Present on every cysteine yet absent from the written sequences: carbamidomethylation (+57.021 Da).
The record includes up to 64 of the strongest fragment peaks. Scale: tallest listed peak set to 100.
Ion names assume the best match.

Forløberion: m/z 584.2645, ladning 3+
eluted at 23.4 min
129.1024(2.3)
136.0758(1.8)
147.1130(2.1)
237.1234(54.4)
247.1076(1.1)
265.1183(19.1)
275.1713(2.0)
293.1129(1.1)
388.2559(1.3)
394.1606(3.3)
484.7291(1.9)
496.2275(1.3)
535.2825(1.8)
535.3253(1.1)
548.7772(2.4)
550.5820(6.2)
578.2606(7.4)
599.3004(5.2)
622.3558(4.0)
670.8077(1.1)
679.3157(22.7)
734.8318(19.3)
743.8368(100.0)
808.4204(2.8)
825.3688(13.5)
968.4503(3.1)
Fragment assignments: y(1)-H2O 129.1024, imm. Y 136.0758, y(1) 147.1130, a(2) 237.1234, b(2)-H2O 247.1076, b(2) 265.1183, y(2) 275.1713, int YE 293.1129, y(3) 388.2559, b(3) 394.1606, y(8)(2+) 484.7291, y(12)(3+) 496.2275, y(4) 535.3253, y(9)(2+) 548.7772, y(13)(3+) 550.5820, precursor-H2O(3+) 578.2606, y(10)(2+) 599.3004, y(5) 622.3558, y(11)-NH3(2+) 670.8077, y(11)(2+) 679.3157, y(12)-H2O(2+) 734.8318, y(12)(2+) 743.8368, y(7) 808.4204, y(13)(2+) 825.3688, y(8) 968.4503
Best hit: TYECTKCGESFIQK (very strong)
Modifications: only the fixed ones; Calculated monoisotopic mass: 1749.7702 Da; Mass error: +0.8 ppm; Observed mass: 1749.772 Da; Order not fixed by the main ion series: G8-E9

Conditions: Recorded for this sample: run type: standard. Fragmentation mode: HCD. Sample: chemically synthesised peptides.